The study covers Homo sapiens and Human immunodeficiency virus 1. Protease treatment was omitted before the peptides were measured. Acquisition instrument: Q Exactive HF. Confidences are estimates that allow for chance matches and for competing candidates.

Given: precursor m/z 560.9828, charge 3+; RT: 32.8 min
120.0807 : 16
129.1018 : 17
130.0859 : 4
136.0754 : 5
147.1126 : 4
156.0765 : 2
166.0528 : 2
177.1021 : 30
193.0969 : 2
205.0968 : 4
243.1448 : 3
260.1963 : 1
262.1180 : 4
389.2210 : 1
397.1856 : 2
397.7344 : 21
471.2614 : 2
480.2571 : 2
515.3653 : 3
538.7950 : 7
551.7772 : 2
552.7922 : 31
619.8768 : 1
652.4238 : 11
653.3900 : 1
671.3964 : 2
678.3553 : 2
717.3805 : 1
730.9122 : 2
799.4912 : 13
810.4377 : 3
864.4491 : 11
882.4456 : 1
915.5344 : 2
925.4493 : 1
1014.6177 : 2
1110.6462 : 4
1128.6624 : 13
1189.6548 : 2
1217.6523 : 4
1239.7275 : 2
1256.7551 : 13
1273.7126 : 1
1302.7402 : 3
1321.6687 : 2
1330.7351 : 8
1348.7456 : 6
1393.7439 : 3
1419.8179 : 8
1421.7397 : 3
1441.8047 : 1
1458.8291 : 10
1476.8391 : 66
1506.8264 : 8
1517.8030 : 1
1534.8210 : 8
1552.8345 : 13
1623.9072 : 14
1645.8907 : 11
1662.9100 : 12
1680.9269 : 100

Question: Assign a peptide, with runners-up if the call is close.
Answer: GFGYKNSKFHRVIK
Posterior probability: 0.99

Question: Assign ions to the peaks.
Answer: 120.0807 [imm(F)] | 129.1018 [y1-18] | 130.0859 [y1-17] | 136.0754 [imm(Y)] | 147.1126 [y1] | 177.1021 [a2] | 205.0968 [b2] | 243.1448 [KN internal] | 260.1963 [y2] | 262.1180 [b3] | 515.3653 [y4] | 619.8768 [y10-18^2] | 652.4238 [y5] | 799.4912 [y6] | 882.4456 [b8] | 1014.6177 [y8] | 1110.6462 [y9-18] | 1128.6624 [y9] | 1239.7275 [y10-17] | 1256.7551 [y10] | 1393.7439 [a12] | 1419.8179 [y11] | 1421.7397 [b12] | 1458.8291 [y12-18] | 1476.8391 [y12] | 1506.8264 [a13] | 1517.8030 [b13-17] | 1534.8210 [b13] | 1623.9072 [y13] | 1680.9269 [p]